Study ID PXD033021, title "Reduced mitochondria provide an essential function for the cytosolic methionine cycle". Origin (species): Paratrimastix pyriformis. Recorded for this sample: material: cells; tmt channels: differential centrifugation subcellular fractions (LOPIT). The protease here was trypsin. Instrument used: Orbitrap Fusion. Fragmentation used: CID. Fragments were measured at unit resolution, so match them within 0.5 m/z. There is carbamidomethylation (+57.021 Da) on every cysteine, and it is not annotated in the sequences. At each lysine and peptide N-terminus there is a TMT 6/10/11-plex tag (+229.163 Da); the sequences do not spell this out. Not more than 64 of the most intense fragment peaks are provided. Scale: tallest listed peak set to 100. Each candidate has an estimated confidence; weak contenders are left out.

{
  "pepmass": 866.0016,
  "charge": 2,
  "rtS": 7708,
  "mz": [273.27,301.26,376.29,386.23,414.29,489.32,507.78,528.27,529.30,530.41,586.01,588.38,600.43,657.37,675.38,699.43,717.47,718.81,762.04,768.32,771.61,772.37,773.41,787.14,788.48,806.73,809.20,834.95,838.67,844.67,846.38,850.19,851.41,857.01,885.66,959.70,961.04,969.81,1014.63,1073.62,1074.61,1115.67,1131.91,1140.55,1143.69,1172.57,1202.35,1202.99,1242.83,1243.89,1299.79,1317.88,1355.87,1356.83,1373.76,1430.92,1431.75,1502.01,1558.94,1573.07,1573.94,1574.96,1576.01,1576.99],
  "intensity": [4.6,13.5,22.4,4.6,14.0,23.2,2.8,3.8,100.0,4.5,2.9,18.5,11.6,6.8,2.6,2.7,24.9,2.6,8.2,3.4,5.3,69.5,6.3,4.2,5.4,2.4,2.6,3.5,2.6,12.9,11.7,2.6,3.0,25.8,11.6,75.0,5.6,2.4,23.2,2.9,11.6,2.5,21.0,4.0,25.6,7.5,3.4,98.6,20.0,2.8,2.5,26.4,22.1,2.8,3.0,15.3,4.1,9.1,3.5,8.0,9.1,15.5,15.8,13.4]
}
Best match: AIDAGDLEEVLK
P(correct): 99%
Competing matches: none close
Mods: only the fixed ones | Calculated monoisotopic mass: 1729.9868 Da | Mass error: +1.1 ppm | Intensity explained: 81% | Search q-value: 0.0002 | Species: Paratrimastix pyriformis | Residues the ladder does not order: none
Marked peaks:
273.27 → a1
301.26 → b1
376.29 → y1
386.23 → a2
414.29 → b2
489.32 → y2
529.30 → b3
530.41 → b3+i
588.38 → y3
600.43 → b4
657.37 → b5
699.43 → y4-18
717.47 → y4
772.37 → b6
773.41 → b6+i
846.38 → y5
857.01 → parent-18(2+)
885.66 → b7
959.70 → y6
1014.63 → b8
1074.61 → y7
1115.67 → a9
1131.91 → y8
1143.69 → b9
1202.99 → y9
1242.83 → b10
1243.89 → b10+i
1299.79 → y10-18
1317.88 → y10
1355.87 → b11
1356.83 → b11+i
1430.92 → y11
1431.75 → y11+i